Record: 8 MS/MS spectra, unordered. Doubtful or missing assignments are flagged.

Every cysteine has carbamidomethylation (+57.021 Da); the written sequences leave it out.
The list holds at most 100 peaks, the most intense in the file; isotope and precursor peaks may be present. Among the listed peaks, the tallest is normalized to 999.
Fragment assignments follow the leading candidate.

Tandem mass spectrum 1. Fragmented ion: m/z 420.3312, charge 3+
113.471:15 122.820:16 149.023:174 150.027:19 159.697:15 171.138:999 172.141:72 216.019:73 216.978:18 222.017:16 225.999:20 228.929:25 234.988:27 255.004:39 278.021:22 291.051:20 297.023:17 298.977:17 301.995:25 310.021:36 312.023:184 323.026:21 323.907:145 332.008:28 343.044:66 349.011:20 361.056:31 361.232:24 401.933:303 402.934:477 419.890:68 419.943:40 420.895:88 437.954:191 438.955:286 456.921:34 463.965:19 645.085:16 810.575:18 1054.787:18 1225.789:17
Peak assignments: -
Potential peptides: none found

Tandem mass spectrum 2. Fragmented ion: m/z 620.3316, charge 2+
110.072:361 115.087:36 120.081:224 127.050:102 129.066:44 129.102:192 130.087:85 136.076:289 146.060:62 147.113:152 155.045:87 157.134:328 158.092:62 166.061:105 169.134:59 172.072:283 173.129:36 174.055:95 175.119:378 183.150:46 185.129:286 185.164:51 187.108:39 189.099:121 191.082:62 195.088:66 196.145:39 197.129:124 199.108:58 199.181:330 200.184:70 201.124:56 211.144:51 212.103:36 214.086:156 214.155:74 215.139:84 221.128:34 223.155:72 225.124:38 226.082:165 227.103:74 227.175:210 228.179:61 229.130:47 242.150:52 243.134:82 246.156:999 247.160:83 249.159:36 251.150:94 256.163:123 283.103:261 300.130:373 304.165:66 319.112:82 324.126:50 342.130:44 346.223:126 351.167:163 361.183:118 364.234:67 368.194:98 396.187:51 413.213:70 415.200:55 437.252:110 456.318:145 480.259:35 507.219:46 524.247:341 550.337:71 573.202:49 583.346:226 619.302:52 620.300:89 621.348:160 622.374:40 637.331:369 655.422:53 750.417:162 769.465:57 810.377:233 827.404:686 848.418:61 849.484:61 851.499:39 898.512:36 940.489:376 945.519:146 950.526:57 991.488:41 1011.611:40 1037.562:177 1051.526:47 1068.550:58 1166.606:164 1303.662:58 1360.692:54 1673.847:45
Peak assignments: -
Potential peptides: no confident match

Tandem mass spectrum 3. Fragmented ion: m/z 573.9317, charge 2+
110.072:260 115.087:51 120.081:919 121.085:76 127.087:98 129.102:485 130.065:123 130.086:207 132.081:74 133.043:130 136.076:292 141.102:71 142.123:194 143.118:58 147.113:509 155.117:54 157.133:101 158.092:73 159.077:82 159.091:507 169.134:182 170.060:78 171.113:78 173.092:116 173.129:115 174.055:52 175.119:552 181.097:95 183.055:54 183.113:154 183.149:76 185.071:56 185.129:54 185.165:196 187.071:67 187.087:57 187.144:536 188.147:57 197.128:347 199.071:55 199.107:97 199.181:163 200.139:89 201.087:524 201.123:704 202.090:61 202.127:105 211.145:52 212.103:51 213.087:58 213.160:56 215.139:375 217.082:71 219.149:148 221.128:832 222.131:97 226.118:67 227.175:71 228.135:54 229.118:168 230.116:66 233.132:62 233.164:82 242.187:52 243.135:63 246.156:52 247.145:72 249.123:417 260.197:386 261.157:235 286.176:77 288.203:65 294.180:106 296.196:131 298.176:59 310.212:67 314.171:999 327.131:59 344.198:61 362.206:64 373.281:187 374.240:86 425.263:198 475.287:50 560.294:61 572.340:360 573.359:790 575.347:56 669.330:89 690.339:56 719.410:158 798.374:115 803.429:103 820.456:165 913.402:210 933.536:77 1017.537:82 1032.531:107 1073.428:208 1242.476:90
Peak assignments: -
Potential peptides: not identified

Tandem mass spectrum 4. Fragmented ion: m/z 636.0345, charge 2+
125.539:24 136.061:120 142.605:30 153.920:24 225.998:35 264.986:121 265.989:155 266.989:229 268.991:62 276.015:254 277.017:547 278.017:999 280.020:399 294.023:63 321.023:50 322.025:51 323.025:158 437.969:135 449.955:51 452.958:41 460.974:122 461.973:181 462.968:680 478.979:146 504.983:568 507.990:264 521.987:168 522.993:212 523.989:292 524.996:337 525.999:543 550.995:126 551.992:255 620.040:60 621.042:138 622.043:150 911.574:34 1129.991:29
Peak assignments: -
Potential peptides: none found

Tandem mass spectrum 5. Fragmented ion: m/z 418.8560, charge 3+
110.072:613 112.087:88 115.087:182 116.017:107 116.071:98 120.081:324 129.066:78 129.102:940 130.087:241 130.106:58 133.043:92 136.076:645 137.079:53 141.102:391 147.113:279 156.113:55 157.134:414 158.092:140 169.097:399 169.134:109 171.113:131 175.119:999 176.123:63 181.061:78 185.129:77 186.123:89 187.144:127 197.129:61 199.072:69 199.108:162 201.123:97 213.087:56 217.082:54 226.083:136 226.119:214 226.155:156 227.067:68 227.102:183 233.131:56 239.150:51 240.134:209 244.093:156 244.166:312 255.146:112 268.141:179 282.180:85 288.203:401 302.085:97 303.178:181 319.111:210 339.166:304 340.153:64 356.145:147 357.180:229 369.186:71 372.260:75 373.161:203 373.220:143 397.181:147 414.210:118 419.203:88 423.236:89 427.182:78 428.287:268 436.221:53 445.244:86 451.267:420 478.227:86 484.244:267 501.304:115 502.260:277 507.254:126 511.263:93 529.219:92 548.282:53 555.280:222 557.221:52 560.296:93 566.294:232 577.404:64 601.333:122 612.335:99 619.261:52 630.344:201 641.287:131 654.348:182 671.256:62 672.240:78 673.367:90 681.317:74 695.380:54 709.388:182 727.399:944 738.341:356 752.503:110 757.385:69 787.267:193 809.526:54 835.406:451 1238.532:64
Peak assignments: 175.119 = y(1) | 288.203 = y(2) | 451.267 = y(3) | 566.294 = y(4) | 681.317 = y(5) | 414.210 = b(3) | 158.092 = y(1)-NH3 | 548.282 = y(4)-H2O | 268.141 = b(2)-NH3 | 397.181 = b(3)-NH3 | 671.256 = b(5)-H2O | 672.240 = b(5)-NH3 | 787.267 = b(6)-NH3 | 112.087 = imm(R-NH3) | 133.043 = imm(C(cam)) | 136.076 = imm(Y) | 137.079 = imm(Y) M+1 | 176.123 = y(1) M+1
Potential peptides: {"QRECDDYLR": "high"}
Order taken from the database: Q1-E3

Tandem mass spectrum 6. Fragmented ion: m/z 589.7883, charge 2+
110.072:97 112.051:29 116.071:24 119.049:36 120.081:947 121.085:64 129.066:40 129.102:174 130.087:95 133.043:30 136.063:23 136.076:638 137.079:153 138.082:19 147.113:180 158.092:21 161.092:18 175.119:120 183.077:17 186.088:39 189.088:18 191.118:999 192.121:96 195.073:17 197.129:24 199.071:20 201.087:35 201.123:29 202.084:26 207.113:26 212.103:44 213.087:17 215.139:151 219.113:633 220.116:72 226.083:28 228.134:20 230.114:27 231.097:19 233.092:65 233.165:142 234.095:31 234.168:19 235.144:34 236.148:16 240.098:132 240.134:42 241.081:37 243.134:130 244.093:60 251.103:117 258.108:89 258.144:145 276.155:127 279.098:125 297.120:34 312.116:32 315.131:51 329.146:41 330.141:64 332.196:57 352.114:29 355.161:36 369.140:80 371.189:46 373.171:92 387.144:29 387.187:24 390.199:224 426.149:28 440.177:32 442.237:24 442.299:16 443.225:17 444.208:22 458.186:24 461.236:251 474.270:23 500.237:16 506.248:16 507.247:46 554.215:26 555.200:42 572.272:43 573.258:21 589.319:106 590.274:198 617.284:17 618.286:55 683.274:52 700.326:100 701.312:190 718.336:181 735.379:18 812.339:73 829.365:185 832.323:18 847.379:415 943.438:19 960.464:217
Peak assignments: -
Potential peptides: no reliable match

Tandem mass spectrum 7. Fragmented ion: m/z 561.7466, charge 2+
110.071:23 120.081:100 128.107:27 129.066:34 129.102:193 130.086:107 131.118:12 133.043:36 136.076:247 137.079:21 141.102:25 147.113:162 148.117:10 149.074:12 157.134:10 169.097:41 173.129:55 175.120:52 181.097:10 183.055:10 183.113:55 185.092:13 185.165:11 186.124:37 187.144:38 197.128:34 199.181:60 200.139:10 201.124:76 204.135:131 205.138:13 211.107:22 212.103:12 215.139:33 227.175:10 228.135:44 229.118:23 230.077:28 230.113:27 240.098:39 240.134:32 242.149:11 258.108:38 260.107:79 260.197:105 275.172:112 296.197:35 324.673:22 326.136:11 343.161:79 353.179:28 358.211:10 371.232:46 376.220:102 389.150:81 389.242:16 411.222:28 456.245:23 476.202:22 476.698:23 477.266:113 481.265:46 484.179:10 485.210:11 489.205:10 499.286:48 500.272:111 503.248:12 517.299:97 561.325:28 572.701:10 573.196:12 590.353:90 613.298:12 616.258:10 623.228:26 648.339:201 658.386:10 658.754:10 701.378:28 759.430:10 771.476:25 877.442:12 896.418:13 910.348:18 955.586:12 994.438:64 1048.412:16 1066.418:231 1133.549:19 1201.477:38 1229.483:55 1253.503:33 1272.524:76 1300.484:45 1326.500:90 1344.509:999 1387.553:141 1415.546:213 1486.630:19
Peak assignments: -
Potential peptides: not identified

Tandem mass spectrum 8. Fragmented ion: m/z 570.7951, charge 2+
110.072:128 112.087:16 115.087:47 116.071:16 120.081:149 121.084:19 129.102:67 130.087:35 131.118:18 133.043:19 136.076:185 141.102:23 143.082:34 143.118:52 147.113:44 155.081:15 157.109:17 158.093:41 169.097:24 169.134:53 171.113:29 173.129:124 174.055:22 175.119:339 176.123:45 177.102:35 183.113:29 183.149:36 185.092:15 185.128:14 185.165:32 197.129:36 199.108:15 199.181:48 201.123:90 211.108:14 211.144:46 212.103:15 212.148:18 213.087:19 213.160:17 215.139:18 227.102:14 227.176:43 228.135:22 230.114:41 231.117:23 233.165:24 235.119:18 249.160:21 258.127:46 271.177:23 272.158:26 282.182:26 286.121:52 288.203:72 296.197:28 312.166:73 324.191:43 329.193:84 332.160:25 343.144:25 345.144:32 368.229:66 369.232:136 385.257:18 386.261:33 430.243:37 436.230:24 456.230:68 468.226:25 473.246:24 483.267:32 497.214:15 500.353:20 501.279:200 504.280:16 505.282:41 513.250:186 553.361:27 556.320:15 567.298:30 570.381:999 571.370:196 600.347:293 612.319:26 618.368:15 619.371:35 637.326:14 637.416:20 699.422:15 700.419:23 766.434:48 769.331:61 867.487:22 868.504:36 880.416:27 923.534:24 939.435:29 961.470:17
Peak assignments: -
Potential peptides: no confident match

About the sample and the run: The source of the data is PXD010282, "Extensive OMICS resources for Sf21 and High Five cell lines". The study's record names Spodoptera frugiperda and Trichoplusia ni. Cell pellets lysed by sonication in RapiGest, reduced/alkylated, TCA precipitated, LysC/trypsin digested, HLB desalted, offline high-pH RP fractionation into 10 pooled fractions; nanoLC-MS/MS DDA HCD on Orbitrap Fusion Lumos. Protease for the digest: trypsin. Peaks come from MaxQuant's processed lists, in which most multiply charged fragments are given as 1+.